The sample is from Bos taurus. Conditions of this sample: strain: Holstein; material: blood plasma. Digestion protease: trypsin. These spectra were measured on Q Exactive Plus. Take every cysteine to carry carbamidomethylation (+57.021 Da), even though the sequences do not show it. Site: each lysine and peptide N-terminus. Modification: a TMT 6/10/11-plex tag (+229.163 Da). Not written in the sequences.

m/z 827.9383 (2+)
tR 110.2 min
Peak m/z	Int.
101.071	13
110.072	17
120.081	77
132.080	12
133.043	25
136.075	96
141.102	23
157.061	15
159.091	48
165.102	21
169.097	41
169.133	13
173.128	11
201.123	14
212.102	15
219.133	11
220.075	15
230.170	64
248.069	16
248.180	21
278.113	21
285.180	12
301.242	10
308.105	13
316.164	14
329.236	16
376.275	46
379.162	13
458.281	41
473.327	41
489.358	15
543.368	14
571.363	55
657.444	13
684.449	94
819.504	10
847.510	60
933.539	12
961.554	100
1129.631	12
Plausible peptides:
- VELLYNPAFCSL, 0.99
Mods: only the fixed ones; Chemical formula: C74[13C]4H120N15[15N]O21S; Calculated mass: 1653.8639 Da; Precursor error: -1.1 ppm; Explained intensity: 73%; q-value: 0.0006; Protein: Complement C3 (C3, Q2UVX4); Measured neutral mass: 1653.862 Da; Order taken from the database: P7-A8, S11-L12
Peak assignments:
imm(F)	120.081
imm(C(cam))	133.043
imm(Y)	136.075
internal PA-28	141.102
internal PA	169.097
y(2)-18	201.123
internal NP	212.102
y(2)	219.133
internal CS-28	220.075
tag ion	230.170
internal CS	248.069
internal YN	278.113
a(1)	301.242
internal FC	308.105
internal PAF	316.164
b(1)	329.236
y(3)	379.162
b(2)	458.281
a(3)	543.368
b(3)	571.363
b(4)	684.449
b(5)	847.510
b(6)	961.554
b(8)	1129.631